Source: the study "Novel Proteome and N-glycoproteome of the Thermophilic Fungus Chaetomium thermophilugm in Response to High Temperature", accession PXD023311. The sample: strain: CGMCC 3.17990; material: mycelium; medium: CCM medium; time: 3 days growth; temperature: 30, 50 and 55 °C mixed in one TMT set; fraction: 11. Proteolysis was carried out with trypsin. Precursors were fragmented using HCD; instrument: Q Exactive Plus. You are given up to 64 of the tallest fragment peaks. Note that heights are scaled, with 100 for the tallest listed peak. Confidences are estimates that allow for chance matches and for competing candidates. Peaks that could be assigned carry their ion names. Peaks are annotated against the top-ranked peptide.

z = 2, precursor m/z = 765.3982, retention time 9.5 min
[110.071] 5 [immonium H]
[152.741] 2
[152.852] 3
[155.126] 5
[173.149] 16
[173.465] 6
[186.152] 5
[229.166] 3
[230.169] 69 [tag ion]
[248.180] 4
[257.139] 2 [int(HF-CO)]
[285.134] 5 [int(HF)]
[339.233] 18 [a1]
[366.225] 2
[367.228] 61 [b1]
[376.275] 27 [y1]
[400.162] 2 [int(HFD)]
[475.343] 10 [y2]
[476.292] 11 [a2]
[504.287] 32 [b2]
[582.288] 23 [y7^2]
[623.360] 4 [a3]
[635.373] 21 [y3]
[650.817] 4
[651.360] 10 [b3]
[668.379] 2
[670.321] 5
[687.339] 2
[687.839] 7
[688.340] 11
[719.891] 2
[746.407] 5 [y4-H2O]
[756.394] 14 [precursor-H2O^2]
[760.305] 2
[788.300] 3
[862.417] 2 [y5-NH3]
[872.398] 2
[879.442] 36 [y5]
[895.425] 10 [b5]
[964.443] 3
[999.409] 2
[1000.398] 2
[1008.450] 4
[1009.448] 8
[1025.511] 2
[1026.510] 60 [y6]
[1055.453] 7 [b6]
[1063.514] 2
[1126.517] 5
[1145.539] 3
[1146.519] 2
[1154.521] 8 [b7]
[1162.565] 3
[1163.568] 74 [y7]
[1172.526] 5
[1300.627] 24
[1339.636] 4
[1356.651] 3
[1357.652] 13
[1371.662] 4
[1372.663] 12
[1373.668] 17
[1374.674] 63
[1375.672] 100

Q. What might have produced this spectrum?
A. {"(+229.16)-HHFDEC(+57.02)VK(+229.16)": "99%"}